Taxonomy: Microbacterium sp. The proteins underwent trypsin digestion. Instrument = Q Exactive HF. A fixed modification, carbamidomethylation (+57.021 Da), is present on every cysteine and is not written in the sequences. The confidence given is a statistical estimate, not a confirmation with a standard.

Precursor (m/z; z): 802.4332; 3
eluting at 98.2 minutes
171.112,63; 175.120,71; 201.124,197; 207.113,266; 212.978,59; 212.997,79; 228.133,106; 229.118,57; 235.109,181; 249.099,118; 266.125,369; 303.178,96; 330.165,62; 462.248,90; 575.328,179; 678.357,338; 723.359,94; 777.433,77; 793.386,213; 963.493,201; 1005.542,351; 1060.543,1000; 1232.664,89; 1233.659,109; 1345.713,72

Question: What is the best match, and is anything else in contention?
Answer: HQPVITTLDINLPGIDGFEVAR
Confidence: high

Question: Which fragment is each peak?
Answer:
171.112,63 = int. GI; 175.120,71 = y1+; 201.124,197 = int. LD-CO; 207.113,266 = ?; 212.978,59 = ?; 212.997,79 = ?; 228.133,106 = int. IN; 229.118,57 = int. LD; 235.109,181 = ?; 249.099,118 = b2-NH3+; 266.125,369 = b2+; 303.178,96 = ?; 330.165,62 = int. TLD; 462.248,90 = b4+; 575.328,179 = b5+; 678.357,338 = y6+; 723.359,94 = ?; 777.433,77 = b7+; 793.386,213 = y7+; 963.493,201 = y9+; 1005.542,351 = b9+; 1060.543,1000 = y10+; 1232.664,89 = b11+; 1233.659,109 = b11+ isotope; 1345.713,72 = ?